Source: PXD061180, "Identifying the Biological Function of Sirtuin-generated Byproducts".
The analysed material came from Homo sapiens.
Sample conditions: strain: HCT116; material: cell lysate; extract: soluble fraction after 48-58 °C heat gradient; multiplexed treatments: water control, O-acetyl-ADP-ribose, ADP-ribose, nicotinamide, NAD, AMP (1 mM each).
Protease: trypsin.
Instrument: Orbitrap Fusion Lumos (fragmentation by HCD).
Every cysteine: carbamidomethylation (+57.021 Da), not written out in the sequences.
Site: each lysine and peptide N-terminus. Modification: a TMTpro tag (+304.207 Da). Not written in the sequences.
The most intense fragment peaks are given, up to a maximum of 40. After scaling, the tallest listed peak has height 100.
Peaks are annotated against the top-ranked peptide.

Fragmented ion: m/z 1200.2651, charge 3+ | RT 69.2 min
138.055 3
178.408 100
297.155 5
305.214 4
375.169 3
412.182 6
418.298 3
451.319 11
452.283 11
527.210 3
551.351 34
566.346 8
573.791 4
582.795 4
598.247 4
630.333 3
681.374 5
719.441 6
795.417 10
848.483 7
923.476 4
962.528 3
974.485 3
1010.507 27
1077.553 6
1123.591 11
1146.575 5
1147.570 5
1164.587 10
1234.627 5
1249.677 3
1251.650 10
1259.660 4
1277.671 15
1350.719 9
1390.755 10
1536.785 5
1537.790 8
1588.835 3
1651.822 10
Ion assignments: y1 (451.319), y2 (566.346), y3 (681.374), y4 (795.417), y5 (923.476), y6 (1010.507), y7 (1123.591), y8 (1251.650), y9 (1350.719), y11 (1536.785), y15(2+) (974.485), b1 (452.283), b2 (551.351), b4 (719.441), b5 (848.483), b6 (962.528), b7 (1077.553), b8 (1164.587), b9 (1277.671), b10 (1390.755), b11 (1537.790), b12 (1651.822), y8-NH3 (1234.627), b8-H2O (1146.575), b9-H2O (1259.660), a9 (1249.677), int PAQ (297.155), int LM(ox)N (375.169), int PAEN (412.182), int PAEND (527.210), int PAQDGE (598.247), cleaved tag (305.214), b8-H2O+i (1147.570)
Best match: FVPAENDSILM(ox)NPAQDGEVQLSQNDDK
Certainty: 0.99
Alternative assignments: nothing close
PTMs: oxidation on M11 | Chemical formula: C141[13C]14H246N36[15N]4O55S | Share of listed intensity explained: 69% | Bonds covered: 21 of 26 | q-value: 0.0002 | Protein's organism: Homo sapiens | Measured neutral mass: 3597.773 Da | Order not fixed by the main ion series: P3-A4, P13-D16, G17-E18